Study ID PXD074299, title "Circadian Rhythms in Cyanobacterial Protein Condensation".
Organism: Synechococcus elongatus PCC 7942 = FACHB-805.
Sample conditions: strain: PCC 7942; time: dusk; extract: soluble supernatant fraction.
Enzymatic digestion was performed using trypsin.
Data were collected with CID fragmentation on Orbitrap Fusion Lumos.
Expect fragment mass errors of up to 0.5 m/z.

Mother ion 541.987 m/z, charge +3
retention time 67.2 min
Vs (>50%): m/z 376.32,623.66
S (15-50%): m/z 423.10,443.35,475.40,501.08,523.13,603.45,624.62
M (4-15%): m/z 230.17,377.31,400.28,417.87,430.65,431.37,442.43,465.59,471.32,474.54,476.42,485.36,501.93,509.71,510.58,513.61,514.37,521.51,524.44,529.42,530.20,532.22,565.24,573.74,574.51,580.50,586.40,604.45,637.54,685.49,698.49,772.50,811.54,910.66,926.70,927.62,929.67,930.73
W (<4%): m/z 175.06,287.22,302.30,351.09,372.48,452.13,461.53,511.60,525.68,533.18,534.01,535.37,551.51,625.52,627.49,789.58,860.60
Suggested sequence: [TMT6plex]-VTVGVSGTGGGFK[TMT6plex] [confident]
Calculated mass: 1622.9398 Da | Share of listed intensity explained: 24% | Order taken from the database: V1-V3, G7-G9
Explained peaks:
y1	376.32
b10^2 or y2	523.13
b5	685.49
y1 isotope	377.31
b7-H2O	811.54
b9-H2O^2	485.36
y3	580.50
b4	586.40
y4	637.54
b3	529.42
b6	772.50
b11^2	551.51